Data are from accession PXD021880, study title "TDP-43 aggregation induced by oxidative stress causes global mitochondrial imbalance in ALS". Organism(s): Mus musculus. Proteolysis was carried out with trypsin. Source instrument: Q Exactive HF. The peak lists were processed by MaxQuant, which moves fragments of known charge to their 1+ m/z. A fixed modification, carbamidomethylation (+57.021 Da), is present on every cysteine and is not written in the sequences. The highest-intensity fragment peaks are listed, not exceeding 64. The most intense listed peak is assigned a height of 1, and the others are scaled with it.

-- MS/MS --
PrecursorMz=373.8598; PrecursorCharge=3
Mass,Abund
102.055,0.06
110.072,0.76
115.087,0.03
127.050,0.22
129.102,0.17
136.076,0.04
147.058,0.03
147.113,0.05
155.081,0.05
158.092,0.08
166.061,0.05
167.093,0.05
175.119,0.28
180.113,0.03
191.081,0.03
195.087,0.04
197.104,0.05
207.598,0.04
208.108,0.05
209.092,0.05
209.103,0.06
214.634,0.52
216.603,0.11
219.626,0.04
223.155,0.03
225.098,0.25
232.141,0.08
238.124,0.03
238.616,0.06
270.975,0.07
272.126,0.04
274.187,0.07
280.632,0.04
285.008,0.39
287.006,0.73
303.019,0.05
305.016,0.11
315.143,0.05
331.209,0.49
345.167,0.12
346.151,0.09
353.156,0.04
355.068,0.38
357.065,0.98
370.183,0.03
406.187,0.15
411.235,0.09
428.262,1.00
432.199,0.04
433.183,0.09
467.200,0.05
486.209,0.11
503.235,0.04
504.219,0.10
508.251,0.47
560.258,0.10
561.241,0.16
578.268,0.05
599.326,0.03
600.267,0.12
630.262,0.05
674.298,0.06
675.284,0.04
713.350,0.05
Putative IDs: {"QPHSAGNPGVR": "very strong, 99%"}
PTMs: none; Formula: C46H74N18O15; Monoisotopic mass: 1118.5581 Da; Bonds covered: 6 of 10
Peak labels: 110.072 (imm(H)), 155.081 (internal-PG), 158.092 (y1-NH3+), 175.119 (y1+), 197.104 (internal-HS-CO), 208.108 (b2-H2O+), 209.092 (b2-NH3+), 214.634 (y4++), 216.603 (b4-H2O++), 225.098 (internal-HS), 274.187 (y2+), 280.632 (b6-H2O++), 331.209 (y3+), 345.167 (b3-H2O+), 346.151 (b3-NH3+), 353.156 (internal-HSAG), 411.235 (y4-NH3+), 428.262 (y4+), 432.199 (b4-H2O+), 433.183 (b4-NH3+), 503.235 (b5-H2O+), 504.219 (b5-NH3+), 560.258 (b6-H2O+), 561.241 (b6-NH3+), 578.268 (b6+), 599.326 (y6+), 674.298 (b7-H2O+), 675.284 (b7-NH3+)